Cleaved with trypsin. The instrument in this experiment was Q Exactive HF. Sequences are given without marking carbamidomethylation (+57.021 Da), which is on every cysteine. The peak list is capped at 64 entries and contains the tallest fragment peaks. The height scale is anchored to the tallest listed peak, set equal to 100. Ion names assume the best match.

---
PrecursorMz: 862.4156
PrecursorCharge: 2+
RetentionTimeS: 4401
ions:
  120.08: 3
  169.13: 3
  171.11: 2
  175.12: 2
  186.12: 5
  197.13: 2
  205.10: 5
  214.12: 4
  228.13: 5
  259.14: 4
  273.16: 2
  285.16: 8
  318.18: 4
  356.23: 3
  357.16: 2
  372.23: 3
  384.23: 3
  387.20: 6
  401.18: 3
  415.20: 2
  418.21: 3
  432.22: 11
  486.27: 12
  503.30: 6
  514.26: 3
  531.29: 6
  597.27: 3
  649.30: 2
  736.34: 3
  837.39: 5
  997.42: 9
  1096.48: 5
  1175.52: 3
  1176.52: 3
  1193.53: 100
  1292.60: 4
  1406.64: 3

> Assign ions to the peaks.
[(120.08, "F immonium"), (169.13, "VP-CO internal"), (171.11, "GL internal"), (175.12, "y1"), (186.12, "NV-CO internal"), (197.13, "VP internal"), (205.10, "b2"), (214.12, "NV internal"), (228.13, "LN internal"), (285.16, "GLN internal"), (318.18, "b3"), (357.16, "PVC internal"), (384.23, "GLNV internal"), (415.20, "b4-NH3"), (432.22, "b4"), (503.30, "a5"), (514.26, "b5-NH3"), (531.29, "b5"), (597.27, "y11++"), (649.30, "y6"), (736.34, "y7"), (837.39, "y8"), (997.42, "y9"), (1096.48, "y10"), (1175.52, "y11-H2O"), (1176.52, "y11-NH3"), (1193.53, "y11"), (1292.60, "y12"), (1406.64, "y13")]

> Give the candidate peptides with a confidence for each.
FGLNVPVCTSSGSWGR
How sure: firm

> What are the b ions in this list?
b2, b3, b4 and b5.

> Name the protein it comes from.
Sushi, von Willebrand factor type A, EGF and pentraxin domain-containing protein 1 (DPMN_082738, A0A9D3Y9T2), residues 2761 to 2776.

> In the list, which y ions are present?
y1, y6, y7, y8, y9, y10, y11, y12 and y13.